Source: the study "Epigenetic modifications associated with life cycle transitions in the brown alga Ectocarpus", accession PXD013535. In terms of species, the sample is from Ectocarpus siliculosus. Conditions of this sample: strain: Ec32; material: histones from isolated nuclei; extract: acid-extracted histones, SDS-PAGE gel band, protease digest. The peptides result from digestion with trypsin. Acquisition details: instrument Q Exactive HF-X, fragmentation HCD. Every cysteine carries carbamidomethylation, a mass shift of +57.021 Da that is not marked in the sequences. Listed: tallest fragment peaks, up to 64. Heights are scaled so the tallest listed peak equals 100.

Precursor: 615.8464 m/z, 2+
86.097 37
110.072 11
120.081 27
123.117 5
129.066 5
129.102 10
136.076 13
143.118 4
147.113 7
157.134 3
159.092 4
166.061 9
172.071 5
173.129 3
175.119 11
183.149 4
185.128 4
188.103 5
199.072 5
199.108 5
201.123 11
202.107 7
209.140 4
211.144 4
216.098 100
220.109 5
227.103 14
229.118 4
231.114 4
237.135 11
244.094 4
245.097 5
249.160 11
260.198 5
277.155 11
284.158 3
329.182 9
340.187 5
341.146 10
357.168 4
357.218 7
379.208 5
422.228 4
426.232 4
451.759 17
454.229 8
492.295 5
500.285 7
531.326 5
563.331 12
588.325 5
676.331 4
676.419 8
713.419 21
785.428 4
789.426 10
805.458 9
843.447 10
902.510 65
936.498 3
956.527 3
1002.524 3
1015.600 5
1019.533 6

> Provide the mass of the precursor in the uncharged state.
1229.678 Da, calculated as (m/z − 1.00728) × 2.

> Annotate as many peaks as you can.
86.10 = immonium L/I | 120.08 = immonium F | 157.13 = int(IA-CO) | 175.12 = y(1) | 183.15 = int(LP-CO) | 185.13 = int(IA) | 188.10 = a(2) | 199.07 = b(2)-NH3 | 199.11 = int(PE-CO) | 211.14 = int(LP) | 216.10 = b(2) | 227.10 = int(PE) | 329.18 = b(3) | 340.19 = int(LPE) | 426.23 = b(4) | 451.76 = y(8) 2+ | 454.23 = int(NLPE) | 492.30 = y(4) | 563.33 = y(5) | 676.42 = y(6) | 805.46 = y(7) | 902.51 = y(8) | 1015.60 = y(9)

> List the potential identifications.
TNLPEIAFLGR
How sure: firm

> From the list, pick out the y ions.
y1, y4, y5, y6, y7, y8 and y9.

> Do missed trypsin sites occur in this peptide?
No missed sites.

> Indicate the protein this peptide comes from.
YihA6, YihA/EngB-like GTPase (YihA6, D8LDH7), residues 280 to 290.